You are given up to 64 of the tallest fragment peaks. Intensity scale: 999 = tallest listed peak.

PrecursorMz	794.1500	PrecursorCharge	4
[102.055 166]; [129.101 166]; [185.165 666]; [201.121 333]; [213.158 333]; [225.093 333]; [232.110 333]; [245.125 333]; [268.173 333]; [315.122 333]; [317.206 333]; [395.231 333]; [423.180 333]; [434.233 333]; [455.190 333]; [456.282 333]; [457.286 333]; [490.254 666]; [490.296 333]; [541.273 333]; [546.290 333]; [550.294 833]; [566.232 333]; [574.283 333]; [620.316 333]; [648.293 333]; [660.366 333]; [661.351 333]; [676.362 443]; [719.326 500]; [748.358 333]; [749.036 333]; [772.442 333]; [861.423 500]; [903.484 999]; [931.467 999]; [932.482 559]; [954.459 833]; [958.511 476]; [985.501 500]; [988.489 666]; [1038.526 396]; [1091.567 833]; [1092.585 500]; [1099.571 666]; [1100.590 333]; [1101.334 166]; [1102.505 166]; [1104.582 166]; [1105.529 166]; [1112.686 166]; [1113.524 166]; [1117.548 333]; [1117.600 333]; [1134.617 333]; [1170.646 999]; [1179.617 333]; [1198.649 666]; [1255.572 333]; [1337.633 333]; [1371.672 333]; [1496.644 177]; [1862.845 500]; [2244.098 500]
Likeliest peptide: LVSRPFC(+57.02)APAVIC(+57.02)VTFTYHMYGLGQGTK
Confidence: good
Next best: n/a
Mods: carbamidomethylation on C7 and carbamidomethylation on C13 | Precursor mass error: +1.5 ppm | Backbone bonds with an ion: 9 of 27 | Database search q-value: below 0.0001
Marked peaks:
y1-H2O	129.101
a2	185.165
b2	213.158
b5-H2O²⁺	268.173
b4	456.282
y5	490.254
b10-H2O²⁺	541.273
b10²⁺	550.294
y7	660.366
y20³⁺	748.358
a8	903.484
b8	931.467
y9	954.459
y17²⁺	988.489
b10	1099.571
y20-NH3²⁺	1113.524
a11	1170.646
b11	1198.649
y12-H2O	1337.633
y16	1862.845

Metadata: This one is from Sus scrofa domesticus. Experimental condition: material: spermatozoa. The proteins underwent trypsin digestion. Spectra were acquired on TripleTOF 5600.